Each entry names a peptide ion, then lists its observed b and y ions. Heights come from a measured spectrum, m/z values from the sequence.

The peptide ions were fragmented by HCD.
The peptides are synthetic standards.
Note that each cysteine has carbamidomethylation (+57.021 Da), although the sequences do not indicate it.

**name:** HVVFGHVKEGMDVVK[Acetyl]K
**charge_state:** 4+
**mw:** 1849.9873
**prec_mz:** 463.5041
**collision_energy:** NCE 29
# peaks
147.113 : 21% y1
208.647 : 3% y3 2+
237.135 : 50% b2
258.181 : 3% y4 2+
317.218 : 71% y2
336.203 : 12% b3
339.180 : 23% b6 2+
388.714 : 2% b7 2+
416.287 : 100% y3
437.908 : 8% y11 3+
446.220 : 48% b12 3+
456.915 : 3% y12 3+
479.243 : 8% b13 3+
483.271 : 3% b4
515.355 : 36% y4
517.283 : 3% b9 2+
538.294 : 7% y9 2+
538.961 : 6% y14 3+
540.293 : 27% b5
545.793 : 12% b10 2+
571.983 : 3% y15 3+
587.829 : 11% y10 2+
611.313 : 9% b11 2+
630.382 : 50% y5
656.358 : 3% y11 2+
668.827 : 53% b12 2+
677.352 : 7% b6
684.869 : 6% y12 2+
718.361 : 15% b13 2+
758.403 : 8% y13 2+
767.895 : 2% b14 2+
776.420 : 10% b7
818.444 : 3% y7
947.487 : 3% y8
END

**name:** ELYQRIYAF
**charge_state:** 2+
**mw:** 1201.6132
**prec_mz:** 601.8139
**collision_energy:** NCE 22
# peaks
166.086 : 91% y1
237.123 : 100% y2
243.134 : 33% b2
400.187 : 24% y3
402.224 : 5% b6 2+
406.197 : 5% b3
480.751 : 22% y7 2+
483.756 : 17% b7 2+
513.271 : 5% y4
519.274 : 43% b8 2+
534.256 : 3% b4
537.293 : 5% y8 2+
669.372 : 29% y5
690.357 : 12% b5
797.430 : 38% y6
803.441 : 42% b6
960.494 : 83% y7
966.504 : 72% b7
1037.542 : 53% b8
END

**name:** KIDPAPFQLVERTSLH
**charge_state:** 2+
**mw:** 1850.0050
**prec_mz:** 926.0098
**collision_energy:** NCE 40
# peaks
156.077 : 100% y1
242.186 : 8% b2
269.161 : 12% y2
356.193 : 5% y3
357.213 : 53% b3
454.266 : 4% b4
457.241 : 6% y4
525.303 : 10% b5
541.801 : 4% y9 2+
613.342 : 23% y5
615.336 : 8% y10 2+
663.862 : 20% y11 2+
699.380 : 5% y12 2+
742.384 : 16% y6
747.907 : 4% y13 2+
841.453 : 30% y7
954.537 : 33% y8
1010.567 : 2% b9
1082.595 : 20% y9
1229.664 : 15% y10
1326.716 : 54% y11
1397.754 : 5% y12
1494.806 : 11% y13
END

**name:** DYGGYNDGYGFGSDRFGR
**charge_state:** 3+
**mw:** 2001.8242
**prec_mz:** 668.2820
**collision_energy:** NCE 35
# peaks
175.119 : 49% y1
232.140 : 5% y2
268.159 : 6% y4 2+
279.098 : 23% b2
336.119 : 8% b3
379.209 : 8% y3
393.140 : 11% b4
397.699 : 3% y7 2+
471.233 : 3% y8 2+
499.744 : 15% y9 2+
535.310 : 10% y4
581.275 : 8% y10 2+
609.786 : 100% y11 2+
650.337 : 3% y5
667.300 : 18% y12 2+
724.321 : 29% y13 2+
805.853 : 11% y14 2+
834.363 : 18% y15 2+
862.874 : 72% y16 2+
998.480 : 2% y9
END

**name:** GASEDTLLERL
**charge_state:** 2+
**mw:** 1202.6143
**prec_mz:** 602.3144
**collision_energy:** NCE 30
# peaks
129.066 : 20% b2
132.102 : 6% y1
216.098 : 23% b3
288.203 : 23% y2
345.140 : 5% b4
417.246 : 51% y3
460.167 : 6% b5
530.330 : 88% y4
536.767 : 3% b10 2+
538.285 : 3% y9 2+
561.215 : 5% b6
643.414 : 53% y5
674.299 : 4% b7
744.461 : 66% y6
859.488 : 100% y7
988.531 : 29% y8
1075.563 : 33% y9
END

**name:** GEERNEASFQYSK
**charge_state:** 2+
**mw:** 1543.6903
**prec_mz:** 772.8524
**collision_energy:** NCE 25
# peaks
147.113 : 10% y1
234.145 : 28% y2
397.208 : 23% y3
472.215 : 4% b4
525.267 : 9% y4
574.752 : 11% b10 2+
615.299 : 11% y10 2+
656.284 : 8% b11 2+
672.335 : 7% y5
679.820 : 100% y11 2+
699.800 : 6% b12 2+
715.301 : 10% b6
759.367 : 8% y6
786.338 : 11% b7
830.404 : 10% y7
873.370 : 8% b8
1020.438 : 13% b9
1073.490 : 4% y9
1148.497 : 24% b10
1311.560 : 18% b11
1398.592 : 9% b12
END